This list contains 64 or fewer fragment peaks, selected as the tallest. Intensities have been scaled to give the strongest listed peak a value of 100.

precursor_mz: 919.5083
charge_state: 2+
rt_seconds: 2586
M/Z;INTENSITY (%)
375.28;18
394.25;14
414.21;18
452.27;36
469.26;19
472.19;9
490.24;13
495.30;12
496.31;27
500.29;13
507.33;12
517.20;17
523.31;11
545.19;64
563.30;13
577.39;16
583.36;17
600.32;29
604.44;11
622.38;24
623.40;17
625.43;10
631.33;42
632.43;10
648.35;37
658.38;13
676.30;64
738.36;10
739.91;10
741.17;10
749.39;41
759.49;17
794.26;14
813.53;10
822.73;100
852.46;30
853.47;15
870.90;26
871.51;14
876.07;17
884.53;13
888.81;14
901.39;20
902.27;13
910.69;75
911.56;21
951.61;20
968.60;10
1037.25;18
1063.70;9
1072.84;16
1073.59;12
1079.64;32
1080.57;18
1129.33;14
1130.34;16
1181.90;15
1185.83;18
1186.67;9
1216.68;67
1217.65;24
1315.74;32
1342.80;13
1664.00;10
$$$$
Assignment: PPGTGIVHQVNLEHLAR, 0.99
Modifications: none
Formula: C81H132N26O23
Bonds covered: 12 of 16
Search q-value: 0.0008
Source protein: Aconitate hydratase (acnA, U1GJL3)
Protein positions: 169-185
Organism: Cutibacterium granulosum
Precursor neutral mass: 1837.002 Da
Peak labels: y4+ (496.31) | y5+ +E (625.43) | y6+ +L (738.36) | y7+ +N (852.46) | y8+ +V (951.61) | y9+ +Q (1079.64) | y10+ +H (1216.68) | y11+ +V (1315.74) | y11++ (658.38) | y14++ +TGI (794.26) | y15++ +G (822.73) | y16++ +P (870.90) | b6+ (523.31) | b7+ +V (622.38) | b8+ +H (759.49) | b13+ (1342.80) | b16+ +HLA (1664.00) | b7-H2O+ (604.44) | b10-H2O+ (968.60) | a6+ (495.30) | parent-H2O++ (910.69) | y7+ isotope (853.47) | y9+ isotope (1080.57) | y10+ isotope (1217.65)

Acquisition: Origin (species): Cutibacterium granulosum DSM 20700. Peptides were produced with trypsin as the protease. Spectra were recorded on Orbitrap Fusion Lumos using CID fragmentation. Fragment m/z values are accurate only to about 0.5.